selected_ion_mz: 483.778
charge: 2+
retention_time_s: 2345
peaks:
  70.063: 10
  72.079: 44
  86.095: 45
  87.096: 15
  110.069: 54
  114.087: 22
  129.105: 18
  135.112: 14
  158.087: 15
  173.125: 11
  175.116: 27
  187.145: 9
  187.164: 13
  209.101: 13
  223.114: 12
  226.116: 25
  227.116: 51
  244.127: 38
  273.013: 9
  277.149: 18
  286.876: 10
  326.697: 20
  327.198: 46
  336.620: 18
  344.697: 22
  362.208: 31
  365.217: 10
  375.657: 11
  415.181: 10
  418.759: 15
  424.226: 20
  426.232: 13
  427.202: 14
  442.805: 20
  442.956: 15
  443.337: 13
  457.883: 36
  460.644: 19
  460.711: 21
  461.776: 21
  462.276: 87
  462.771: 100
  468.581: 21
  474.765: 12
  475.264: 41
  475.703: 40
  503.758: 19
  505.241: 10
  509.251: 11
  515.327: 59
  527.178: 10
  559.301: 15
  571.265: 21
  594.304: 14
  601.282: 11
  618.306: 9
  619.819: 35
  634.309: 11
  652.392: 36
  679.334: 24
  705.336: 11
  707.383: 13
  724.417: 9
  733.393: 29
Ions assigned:
* 175.116 = y1
* 515.327 = y5
* 652.392 = y6
* 326.697 = y6++
* 418.759 = y8++
* 244.127 = b2
* 509.251 = b5
* 226.116 = b2-H2O
* 474.765 = parent-H2O++
* 475.264 = parent-NH3++
* 86.095 = immonium L/I
* 110.069 = immonium H
Peptide: [+43.0058]-SLAHGGLIR - 80%
Neutral mass: 965.541 Da

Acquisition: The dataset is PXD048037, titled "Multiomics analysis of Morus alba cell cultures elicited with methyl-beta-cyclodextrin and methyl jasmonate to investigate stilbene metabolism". The sample was obtained from Morus alba. Sample details: material: suspension culture cells; extract: total protein, phenol extraction, tryptic digest. Proteins were digested with trypsin. Note that the data were acquired on 6550 iFunnel Q-TOF LC/MS with CID fragmentation.